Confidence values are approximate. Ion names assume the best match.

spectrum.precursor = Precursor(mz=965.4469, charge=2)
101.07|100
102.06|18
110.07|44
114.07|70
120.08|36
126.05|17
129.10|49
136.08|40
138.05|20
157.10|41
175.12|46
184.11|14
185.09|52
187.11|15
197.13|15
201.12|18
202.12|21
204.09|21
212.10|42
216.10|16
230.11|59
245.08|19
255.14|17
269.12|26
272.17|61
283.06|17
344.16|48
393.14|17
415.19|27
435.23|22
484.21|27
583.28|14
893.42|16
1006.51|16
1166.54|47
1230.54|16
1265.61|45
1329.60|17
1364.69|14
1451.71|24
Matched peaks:
y1 +R	175.12
y2 +P	272.17
y3 +Y	435.23
y9	1230.54
y10 +V	1329.60
b2 +[Carbamidomethyl]-AT	230.11
b4 +GG	344.16
b5 +A	415.19
y2-NH3	255.14
y7-CH4SO	893.42
y8-CH4SO	1006.51
y9-CH4SO	1166.54
y10-CH4SO	1265.61
y12-CH4SO	1451.71
b2-H2O	212.10
b3-H2O	269.12
b6-H2O	484.21
b7-H2O	583.28
a1	101.07
a2	202.12
int SV	187.11
int TGG	216.10
immonium F	120.08
immonium Y	136.08
Match: [Carbamidomethyl]-ATGGASVVC[Carbamidomethyl]LM[Oxidation]NNFYPR
How sure: 0.75
Could also be: something else 0.25
Neutral mass: 1928.879 Da

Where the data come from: Organism of origin: Rattus norvegicus. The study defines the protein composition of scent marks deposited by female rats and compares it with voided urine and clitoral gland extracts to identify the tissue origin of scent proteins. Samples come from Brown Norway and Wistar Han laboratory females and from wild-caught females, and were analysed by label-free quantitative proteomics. The protease used was trypsin.